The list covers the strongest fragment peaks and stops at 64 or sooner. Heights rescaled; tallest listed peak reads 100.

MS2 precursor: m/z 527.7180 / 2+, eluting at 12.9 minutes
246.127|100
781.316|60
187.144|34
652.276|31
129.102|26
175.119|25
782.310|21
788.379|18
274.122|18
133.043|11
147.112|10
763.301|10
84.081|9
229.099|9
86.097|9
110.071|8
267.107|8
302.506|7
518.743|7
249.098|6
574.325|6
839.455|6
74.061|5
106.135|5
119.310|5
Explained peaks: y1 +R 175.12 | y5 652.28 | y6 +E 781.32 | b2 +C(cam)I 274.12 | y4-H2O^2 267.11 | y6-H2O 763.30 | a1 133.04 | a2 246.13 | Imm-T 74.06 | Imm-L/I 86.10
Assignment: C(cam)IETC(cam)SER [90%]
Modified residues: carbamidomethylation on C1 and carbamidomethylation on C5
Elemental formula: C39H67N13O17S2
Mass error: -0.5 ppm
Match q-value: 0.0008
From protein: Phosphoglycolate phosphatase (A0A7M7QUS3)
Location: 204-211
Species: Nasonia vitripennis
Precursor neutral mass: 1053.421 Da
Order not fixed by the main ion series: C1-I2, T4-E7

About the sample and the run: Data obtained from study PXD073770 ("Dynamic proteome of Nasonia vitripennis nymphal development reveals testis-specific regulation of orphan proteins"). The sample was prepared from Nasonia vitripennis. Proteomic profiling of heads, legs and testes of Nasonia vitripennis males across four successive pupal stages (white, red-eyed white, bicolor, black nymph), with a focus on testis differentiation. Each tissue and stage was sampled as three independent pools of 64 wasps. Proteolytic enzyme: trypsin. Data were collected on Q Exactive HF.